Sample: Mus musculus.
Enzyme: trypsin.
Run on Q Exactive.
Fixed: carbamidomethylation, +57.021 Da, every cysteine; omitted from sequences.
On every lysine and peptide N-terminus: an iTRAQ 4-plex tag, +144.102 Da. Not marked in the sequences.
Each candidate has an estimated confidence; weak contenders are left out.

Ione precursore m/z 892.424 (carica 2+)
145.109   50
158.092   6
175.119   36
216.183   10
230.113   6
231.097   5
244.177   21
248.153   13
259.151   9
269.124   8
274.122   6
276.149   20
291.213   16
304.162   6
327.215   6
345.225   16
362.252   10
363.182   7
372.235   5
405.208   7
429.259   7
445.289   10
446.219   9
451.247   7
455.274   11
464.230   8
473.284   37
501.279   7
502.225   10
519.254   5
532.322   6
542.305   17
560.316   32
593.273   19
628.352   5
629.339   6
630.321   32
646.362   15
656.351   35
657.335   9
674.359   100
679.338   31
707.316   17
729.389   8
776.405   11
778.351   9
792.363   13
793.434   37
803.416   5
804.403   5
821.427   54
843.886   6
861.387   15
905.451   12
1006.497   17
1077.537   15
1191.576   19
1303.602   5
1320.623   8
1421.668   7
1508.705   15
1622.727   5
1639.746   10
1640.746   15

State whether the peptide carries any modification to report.
Nope.

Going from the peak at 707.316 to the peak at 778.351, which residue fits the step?
The spacing comes out at 71.035. That corresponds to alanine (A), residue mass 71.037.

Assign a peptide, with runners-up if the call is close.
MSTENATILCNTER, almost certain

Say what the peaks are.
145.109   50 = intact tag
158.092   6 = y1-NH3
175.119   36 = y1
216.183   10 = ?
230.113   6 = ?
231.097   5 = ?
244.177   21 = ?
248.153   13 = a1
259.151   9 = ?
269.124   8 = ?
274.122   6 = ?
276.149   20 = b1
291.213   16 = ?
304.162   6 = y2
327.215   6 = ?
345.225   16 = ?
362.252   10 = ?
363.182   7 = b2
372.235   5 = ?
405.208   7 = y3
429.259   7 = ?
445.289   10 = ?
446.219   9 = b3-H2O
451.247   7 = ?
455.274   11 = ?
464.230   8 = b3
473.284   37 = ?
501.279   7 = ?
502.225   10 = y4-NH3
519.254   5 = y4
532.322   6 = ?
542.305   17 = ?
560.316   32 = ?
593.273   19 = b4
628.352   5 = ?
629.339   6 = ?
630.321   32 = ?
646.362   15 = ?
656.351   35 = ?
657.335   9 = ?
674.359   100 = ?
679.338   31 = ?
707.316   17 = b5
729.389   8 = ?
776.405   11 = ?
778.351   9 = b6
792.363   13 = y6
793.434   37 = ?
803.416   5 = ?
804.403   5 = ?
821.427   54 = ?
843.886   6 = ?
861.387   15 = b7-H2O
905.451   12 = y7
1006.497   17 = y8
1077.537   15 = y9
1191.576   19 = y10
1303.602   5 = y11-NH3
1320.623   8 = y11
1421.668   7 = y12
1508.705   15 = y13
1622.727   5 = ?
1639.746   10 = ?
1640.746   15 = ?

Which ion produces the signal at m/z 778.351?
The signal at m/z 778.351 is annotated b6: the first 6 residues (MSTENA), charge 1+.

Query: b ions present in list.
b1, b2, b3, b4, b5 and b6.

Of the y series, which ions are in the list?
y1, y2, y3, y4, y6, y7, y8, y9, y10, y11, y12 and y13.

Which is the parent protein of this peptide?
Dynein axonemal heavy chain 17 (Dnah17, Q69Z23), residues 3408 to 3421.